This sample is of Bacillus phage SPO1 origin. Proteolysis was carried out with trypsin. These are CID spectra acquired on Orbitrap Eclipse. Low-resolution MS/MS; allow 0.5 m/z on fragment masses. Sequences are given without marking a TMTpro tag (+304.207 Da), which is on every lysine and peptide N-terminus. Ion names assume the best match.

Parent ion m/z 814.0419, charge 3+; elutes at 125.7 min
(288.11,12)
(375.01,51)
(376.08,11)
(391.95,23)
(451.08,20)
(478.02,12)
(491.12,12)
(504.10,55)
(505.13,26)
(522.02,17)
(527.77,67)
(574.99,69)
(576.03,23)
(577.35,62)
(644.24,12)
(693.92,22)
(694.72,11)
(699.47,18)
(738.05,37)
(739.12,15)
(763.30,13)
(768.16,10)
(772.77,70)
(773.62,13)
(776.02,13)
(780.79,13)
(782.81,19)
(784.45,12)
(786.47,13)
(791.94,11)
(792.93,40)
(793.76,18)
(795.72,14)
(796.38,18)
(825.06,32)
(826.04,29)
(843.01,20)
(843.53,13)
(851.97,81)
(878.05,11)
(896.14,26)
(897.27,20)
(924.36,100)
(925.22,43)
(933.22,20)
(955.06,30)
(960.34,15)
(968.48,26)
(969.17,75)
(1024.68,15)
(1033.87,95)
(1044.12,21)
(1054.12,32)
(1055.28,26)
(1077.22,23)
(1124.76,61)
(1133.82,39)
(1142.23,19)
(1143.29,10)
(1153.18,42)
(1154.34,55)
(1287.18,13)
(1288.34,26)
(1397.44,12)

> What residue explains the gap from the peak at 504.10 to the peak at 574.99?
The observed gap, 70.89, agrees with the residue mass of alanine (A), 71.04.

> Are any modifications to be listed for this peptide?
Yes, it carries oxidation on M10.

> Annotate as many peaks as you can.
y3+ +SLR at 375.01; y4+ +E at 504.10; y5+ +A at 574.99; y6+ +Y at 738.05; y7+ +S at 825.06; y8+ +A at 896.14; y9++ +M(+15.99) at 522.02; y11+ +DE at 1287.18; y11++ at 644.24; b5+ at 955.06; b6+ +V at 1054.12; b7+ +V at 1153.18; b9+ +DE at 1397.44; b9++ at 699.47; b10++ +M(+15.99) at 772.77; b12++ +AS at 851.97; b13++ +Y at 933.22; b14++ +A at 969.17; b15++ +E at 1033.87; b17++ +SL at 1133.82; y8-H2O+ at 878.05; b13-H2O++ at 924.36; a1+ at 391.95; y5++ or y2+ at 288.11; y12++ or b3-NH3+ at 693.92; y3+ 13C at 376.08; y5+ 13C at 576.03; y6+ 13C at 739.12; b6+ 13C at 1055.28

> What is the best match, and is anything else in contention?
DQYDEVVDEM(+15.99)ASYAESLR
Reliability: confident